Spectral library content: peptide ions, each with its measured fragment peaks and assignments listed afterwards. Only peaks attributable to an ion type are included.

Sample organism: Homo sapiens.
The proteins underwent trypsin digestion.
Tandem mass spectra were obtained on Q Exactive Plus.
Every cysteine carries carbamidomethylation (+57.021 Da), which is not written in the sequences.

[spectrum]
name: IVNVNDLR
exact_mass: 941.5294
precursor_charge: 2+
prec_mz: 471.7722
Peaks
175.118	29 [y1]
185.164	57 [a2]
213.159	21 [b2]
288.202	62 [y2]
327.202	7 [b3]
443.185	6 [int NVND]
517.273	15 [y4]
616.341	14 [y5]
713.356	22 [y6-NH3]
730.382	100 [y6]
829.453	21 [y7]
How sure: very high, 99%

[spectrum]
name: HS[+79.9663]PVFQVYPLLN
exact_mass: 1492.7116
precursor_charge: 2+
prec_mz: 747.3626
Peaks
120.080	9 [F immonium]
133.060	40 [y1]
136.075	85 [Y immonium]
183.149	58 [int PL-CO]
211.143	87 [int PL]
229.118	10 [y2-NH3]
246.144	48 [y2]
261.122	11 [int YP]
276.134	7 [int FQ]
305.063	9 [b2]
324.226	41 [int PLL]
388.656	9 [b6^2]
438.191	22 [b7^2]
439.254	11 [y4-NH3]
456.281	49 [y4]
473.187	6 [a4]
501.186	30 [b4]
550.272	10 [b5-H3PO4]
571.324	12 [int PVFQV]
619.340	8 [y5]
648.248	15 [b5]
678.331	10 [b6-H3PO4]
776.313	53 [b6]
777.403	45 [b7-H3PO4]
875.375	100 [b7]
940.471	45 [b8-H3PO4]
1038.447	62 [b8]
How sure: very high, 99%